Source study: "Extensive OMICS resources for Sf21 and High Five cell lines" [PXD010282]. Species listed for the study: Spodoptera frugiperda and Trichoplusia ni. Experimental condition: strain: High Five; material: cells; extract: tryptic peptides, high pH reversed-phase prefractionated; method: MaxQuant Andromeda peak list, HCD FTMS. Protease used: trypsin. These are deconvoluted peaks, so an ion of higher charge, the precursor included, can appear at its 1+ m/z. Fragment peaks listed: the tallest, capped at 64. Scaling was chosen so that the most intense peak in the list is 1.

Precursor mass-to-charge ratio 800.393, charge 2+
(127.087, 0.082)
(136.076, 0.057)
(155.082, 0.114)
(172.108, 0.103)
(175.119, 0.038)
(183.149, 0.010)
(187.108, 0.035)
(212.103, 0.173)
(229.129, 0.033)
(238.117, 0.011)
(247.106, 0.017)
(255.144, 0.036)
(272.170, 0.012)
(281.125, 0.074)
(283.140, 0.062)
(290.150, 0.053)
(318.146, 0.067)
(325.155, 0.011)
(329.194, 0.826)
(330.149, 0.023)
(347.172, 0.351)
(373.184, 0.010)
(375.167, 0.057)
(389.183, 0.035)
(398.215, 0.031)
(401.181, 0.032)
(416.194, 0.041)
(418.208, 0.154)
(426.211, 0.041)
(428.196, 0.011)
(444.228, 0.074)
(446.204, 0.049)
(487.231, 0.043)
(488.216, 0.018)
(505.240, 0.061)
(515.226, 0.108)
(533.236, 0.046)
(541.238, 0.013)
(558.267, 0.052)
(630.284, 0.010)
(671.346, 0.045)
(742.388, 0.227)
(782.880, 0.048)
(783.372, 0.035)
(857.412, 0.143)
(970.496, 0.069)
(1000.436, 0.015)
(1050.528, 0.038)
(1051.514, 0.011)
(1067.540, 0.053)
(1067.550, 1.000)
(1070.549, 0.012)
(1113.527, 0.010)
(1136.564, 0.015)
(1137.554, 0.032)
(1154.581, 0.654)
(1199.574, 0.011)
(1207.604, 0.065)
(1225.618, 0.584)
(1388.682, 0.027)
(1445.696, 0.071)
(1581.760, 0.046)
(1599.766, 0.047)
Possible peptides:
- GPGYASPLDALNN[+0.9840]GPR (98%)
Modified residues: deamidation on N13; Intensity explained: 85%; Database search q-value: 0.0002; Protein match: Methanethiol oxidase (LOC113496966, A0A7E5VV14); Taxon: Trichoplusia ni; Precursor neutral mass: 1598.771 Da; Stretches of unproven order: G1-P2, N12-N13
Fragment matches: 175.12 (y1) | 272.17 (y2) | 329.19 (y3) | 558.27 (y5) | 671.35 (y6) | 742.39 (y7) | 857.41 (y8) | 970.50 (y9) | 1067.55 (y10) | 1154.58 (y11) | 1225.62 (y12) | 1388.68 (y13) | 1445.70 (y14) | 155.08 (b2) | 212.10 (b3) | 375.17 (b4) | 446.20 (b5) | 533.24 (b6) | 630.28 (b7) | 255.14 (y2-NH3) | 426.21 (y4-H2O) | 541.24 (y5-NH3) | 1050.53 (y10-NH3) | 1136.56 (y11-H2O) | 1137.55 (y11-NH3) | 1207.60 (y12-H2O) | 428.20 (b5-H2O) | 515.23 (b6-H2O) | 127.09 (a2) | 347.17 (a4) | 418.21 (a5) | 505.24 (a6) | 318.15 (int(PGY)) | 389.18 (int(PGYA)) | 136.08 (Imm-Y)